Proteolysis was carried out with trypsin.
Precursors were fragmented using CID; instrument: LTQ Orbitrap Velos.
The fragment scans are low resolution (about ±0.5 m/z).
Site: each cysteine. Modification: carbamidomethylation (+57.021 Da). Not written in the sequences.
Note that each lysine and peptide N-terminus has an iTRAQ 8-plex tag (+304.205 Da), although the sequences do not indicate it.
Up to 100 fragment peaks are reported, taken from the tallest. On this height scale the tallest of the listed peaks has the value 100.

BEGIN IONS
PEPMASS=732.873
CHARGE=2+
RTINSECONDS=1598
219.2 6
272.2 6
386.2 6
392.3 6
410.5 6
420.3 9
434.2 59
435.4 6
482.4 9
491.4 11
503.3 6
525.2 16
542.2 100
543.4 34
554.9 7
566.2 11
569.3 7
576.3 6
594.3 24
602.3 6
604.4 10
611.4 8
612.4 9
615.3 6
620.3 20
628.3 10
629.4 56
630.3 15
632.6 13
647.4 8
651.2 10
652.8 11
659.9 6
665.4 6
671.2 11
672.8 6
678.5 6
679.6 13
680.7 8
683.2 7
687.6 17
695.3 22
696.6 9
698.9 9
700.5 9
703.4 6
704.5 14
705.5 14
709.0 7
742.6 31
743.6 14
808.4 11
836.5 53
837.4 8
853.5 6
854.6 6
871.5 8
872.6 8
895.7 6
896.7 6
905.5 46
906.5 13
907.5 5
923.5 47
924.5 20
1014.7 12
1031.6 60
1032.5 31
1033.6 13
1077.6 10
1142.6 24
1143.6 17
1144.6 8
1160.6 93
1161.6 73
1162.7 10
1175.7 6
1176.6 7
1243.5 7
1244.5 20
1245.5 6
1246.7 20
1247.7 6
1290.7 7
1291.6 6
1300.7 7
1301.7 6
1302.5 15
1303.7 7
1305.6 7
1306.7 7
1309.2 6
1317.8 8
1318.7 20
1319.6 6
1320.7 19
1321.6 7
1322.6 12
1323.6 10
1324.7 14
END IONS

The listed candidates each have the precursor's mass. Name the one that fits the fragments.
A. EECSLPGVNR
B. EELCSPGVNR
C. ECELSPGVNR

The answer is C, ECELSPGVNR. Matched b and y fragment ions: 8 for A, 9 for B and 12 for C.

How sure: very strong, 99%
What each peak is: 272.2: y2-17; 434.2: b1; 435.4: b1 iso1; 542.2: y5; 576.3: b2-18; 594.3: b2; 611.4: y6-18; 612.4: y6-17; 629.4: y6; 630.3: y6 iso1; 695.3: a3; 742.6: y7; 743.6: y7 iso1; 836.5: b4; 837.4: b4 iso1; 853.5: y8-18; 854.6: y8-17; 871.5: y8; 905.5: b5-18; 906.5: b5-18 iso1; 923.5: b5; 924.5: b5 iso1; 1031.6: y9; 1032.5: y9 iso1; 1077.6: b7; 1176.6: b8; 1290.7: b9; 1291.6: b9 iso1